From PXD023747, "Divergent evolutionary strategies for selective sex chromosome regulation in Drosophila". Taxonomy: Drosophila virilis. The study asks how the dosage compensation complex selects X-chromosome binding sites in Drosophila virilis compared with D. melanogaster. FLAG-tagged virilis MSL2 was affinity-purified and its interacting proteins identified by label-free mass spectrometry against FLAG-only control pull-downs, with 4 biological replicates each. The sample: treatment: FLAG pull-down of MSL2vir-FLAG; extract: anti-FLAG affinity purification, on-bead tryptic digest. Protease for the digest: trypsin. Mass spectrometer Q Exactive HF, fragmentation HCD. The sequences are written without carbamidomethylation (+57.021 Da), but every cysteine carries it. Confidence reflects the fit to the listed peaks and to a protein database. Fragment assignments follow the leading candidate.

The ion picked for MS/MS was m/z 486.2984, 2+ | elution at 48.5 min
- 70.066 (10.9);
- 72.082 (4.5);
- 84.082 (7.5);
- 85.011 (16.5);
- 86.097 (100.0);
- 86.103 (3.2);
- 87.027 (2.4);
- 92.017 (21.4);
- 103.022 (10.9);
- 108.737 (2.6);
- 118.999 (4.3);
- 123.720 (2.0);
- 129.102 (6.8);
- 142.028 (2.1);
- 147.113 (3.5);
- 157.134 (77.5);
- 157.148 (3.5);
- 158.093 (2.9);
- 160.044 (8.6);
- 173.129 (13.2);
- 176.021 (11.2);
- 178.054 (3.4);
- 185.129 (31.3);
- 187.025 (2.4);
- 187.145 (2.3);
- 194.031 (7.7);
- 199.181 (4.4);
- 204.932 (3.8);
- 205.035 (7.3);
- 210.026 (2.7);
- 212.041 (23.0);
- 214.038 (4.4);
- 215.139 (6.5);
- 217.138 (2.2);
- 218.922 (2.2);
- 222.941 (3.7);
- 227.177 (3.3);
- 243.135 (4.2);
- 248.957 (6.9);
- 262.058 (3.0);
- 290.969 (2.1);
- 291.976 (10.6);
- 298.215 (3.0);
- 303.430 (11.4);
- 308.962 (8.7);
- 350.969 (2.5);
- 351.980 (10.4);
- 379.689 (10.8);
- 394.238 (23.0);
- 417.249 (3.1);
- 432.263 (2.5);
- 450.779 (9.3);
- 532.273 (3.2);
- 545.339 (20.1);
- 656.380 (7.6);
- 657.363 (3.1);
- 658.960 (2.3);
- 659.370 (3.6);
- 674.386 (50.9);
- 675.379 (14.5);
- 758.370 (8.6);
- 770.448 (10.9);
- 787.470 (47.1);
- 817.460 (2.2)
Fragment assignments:
y1 +K: 147.11
y3 +RE: 432.26
y4 +L: 545.34
y5 +E: 674.39
y6 +I: 787.47
y6 2+: 394.24
y7 2+ +L: 450.78
b2 +AL: 185.13
b3 +I: 298.22
y1-H2O: 129.10
y5-H2O: 656.38
y5-NH3: 657.36
y6-NH3: 770.45
a2: 157.13
int(LI-CO): 199.18
int(IE-CO): 215.14
int(LI): 227.18
int(IE): 243.14
immonium K-NH3: 84.08
immonium L/I: 86.10
Putative peptide: ALIELREK [confident]
Mods: none | Elemental formula: C43H78N12O13 | Monoisotopic mass: 970.5811 Da | Share of listed intensity explained: 59% | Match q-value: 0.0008 | From protein: 40S ribosomal protein S25 (Dvir\GJ10295, B4M472) | Organism: Drosophila virilis | Order not fixed by the main ion series: R6-E7